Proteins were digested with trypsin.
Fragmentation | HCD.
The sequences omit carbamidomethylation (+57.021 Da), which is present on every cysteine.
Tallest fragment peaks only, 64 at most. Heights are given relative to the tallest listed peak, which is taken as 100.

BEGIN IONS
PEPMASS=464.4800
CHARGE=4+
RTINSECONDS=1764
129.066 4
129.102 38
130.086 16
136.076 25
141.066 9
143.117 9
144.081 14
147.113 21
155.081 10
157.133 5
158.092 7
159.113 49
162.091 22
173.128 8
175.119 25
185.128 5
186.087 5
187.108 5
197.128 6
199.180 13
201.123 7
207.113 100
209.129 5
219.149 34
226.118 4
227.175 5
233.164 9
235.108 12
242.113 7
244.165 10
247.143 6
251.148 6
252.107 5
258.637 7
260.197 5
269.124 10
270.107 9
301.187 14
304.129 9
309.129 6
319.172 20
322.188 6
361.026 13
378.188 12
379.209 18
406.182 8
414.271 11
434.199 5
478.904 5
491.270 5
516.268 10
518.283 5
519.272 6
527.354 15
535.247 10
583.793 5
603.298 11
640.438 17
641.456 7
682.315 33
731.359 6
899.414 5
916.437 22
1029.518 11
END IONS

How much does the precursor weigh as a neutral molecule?
1853.891 Da, which is the difference m/z − 1.00728 multiplied by 4.

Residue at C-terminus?
Residue: arginine (R).

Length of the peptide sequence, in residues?
A total of 17 residues.

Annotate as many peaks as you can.
158.092 -> y1-17, 175.119 -> y1, 207.113 -> a2, 235.108 -> b2, 258.637 -> y4^2, 269.124 -> int(PGN), 304.129 -> b3-18, 309.129 -> int(GNH), 322.188 -> y2, 379.209 -> y3, 406.182 -> int(PGNH), 478.904 -> y13^3, 516.268 -> y4, 583.793 -> y10^2, 603.298 -> y5, 731.359 -> y6, 899.414 -> y8-17, 916.437 -> y8, 1029.518 -> y9

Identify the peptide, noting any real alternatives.
SFSVPGNHLGQQSHGFR
Confidence: 99%

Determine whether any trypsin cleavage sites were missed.
None were missed.

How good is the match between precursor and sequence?
With a calculated m/z of 464.4803, the error comes to -0.7 ppm.

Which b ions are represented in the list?
b2.

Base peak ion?
For m/z 207.113, the assignment is a2: the first 2 residues (SF), charge 1+, minus CO.